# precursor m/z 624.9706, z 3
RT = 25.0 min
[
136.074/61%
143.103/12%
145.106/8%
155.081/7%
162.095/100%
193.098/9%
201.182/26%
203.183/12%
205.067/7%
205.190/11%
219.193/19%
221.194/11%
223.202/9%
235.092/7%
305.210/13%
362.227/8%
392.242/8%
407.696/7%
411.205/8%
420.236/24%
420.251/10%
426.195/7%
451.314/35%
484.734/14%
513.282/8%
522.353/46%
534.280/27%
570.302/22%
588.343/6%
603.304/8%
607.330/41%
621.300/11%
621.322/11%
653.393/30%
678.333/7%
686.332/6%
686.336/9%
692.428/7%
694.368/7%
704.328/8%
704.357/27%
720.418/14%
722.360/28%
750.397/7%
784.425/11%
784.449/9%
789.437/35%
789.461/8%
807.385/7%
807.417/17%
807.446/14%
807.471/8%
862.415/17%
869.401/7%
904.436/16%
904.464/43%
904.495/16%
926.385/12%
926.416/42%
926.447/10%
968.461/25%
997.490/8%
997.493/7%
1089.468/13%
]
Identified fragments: {"451.314": "y1+", "522.353": "y2+", "653.393": "y3+", "784.425": "y4+", "420.236": "b1+", "534.280": "b2+", "621.322": "b3+", "722.360": "b4+", "869.401": "b5+", "926.416": "b6+", "1089.468": "b7+", "603.304": "b3-H2O+", "704.357": "b4-H2O+", "862.415": "b6-CH4SO+", "392.242": "a1+", "694.368": "a4+", "136.074": "Imm-Y", "305.210": "tag ion"}
Likeliest peptide: [+304.2054]-DNSTM[+15.9949]GYMMAK[+304.2054]
Est. probability: 0.99
PTMs: an iTRAQ 8-plex tag on the N-terminus, oxidation on M5 and an iTRAQ 8-plex tag on K11; Molecular formula: C64[13C]14H129N19[15N]2O25S3; Intensity explained: 38%; Backbone bonds with an ion: 10 of 10; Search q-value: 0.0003; Protein: Histidine kinase/HSP90-like ATPase domain-containing protein (HSP90AB1, A0ABI7XV76); Position in protein: 597-607; Taxon: Felis catus; Observed mass: 1871.890 Da; Order not shown by the fragments: none

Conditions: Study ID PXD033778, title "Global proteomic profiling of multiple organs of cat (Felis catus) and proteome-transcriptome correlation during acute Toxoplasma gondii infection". Origin (species): Felis catus. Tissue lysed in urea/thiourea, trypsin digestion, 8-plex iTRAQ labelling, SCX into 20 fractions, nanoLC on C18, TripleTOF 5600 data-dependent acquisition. The sample: time: 7 days post-infection. Proteolytic enzyme: trypsin. The instrument used was TripleTOF 5600.